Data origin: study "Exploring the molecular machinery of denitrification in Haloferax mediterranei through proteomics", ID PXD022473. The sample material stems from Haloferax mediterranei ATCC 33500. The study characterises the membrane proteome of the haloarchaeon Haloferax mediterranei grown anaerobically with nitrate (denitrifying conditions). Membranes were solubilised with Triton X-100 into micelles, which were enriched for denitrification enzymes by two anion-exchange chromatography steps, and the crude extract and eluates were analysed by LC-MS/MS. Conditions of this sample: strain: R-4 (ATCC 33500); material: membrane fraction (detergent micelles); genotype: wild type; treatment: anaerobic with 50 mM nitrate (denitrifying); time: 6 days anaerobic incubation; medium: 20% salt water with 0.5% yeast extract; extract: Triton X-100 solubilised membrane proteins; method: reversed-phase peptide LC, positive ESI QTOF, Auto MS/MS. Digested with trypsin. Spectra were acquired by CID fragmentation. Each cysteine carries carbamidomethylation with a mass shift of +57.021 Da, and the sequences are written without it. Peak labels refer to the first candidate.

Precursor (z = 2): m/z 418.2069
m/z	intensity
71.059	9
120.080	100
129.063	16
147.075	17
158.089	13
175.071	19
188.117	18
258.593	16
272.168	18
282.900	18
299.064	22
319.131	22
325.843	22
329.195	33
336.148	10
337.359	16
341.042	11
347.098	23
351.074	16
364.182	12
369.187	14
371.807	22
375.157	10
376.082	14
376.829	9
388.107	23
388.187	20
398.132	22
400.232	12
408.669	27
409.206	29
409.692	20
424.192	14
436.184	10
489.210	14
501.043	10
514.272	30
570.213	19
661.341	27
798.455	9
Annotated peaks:
272.17	y2
329.20	y3
400.23	y4
514.27	y5
661.34	y6
175.07	b2
436.18	b4
158.09	y1-NH3
489.21	b5-H2O
147.08	a2
409.21	prec-H2O^2
409.69	prec-NH3^2
120.08	imm(F)
First choice: SSFNAGPR
Conf.: 99%
Monoisotopic mass: 834.3984 Da | Bonds covered: 5 of 7 | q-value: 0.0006 | Observed mass: 834.399 Da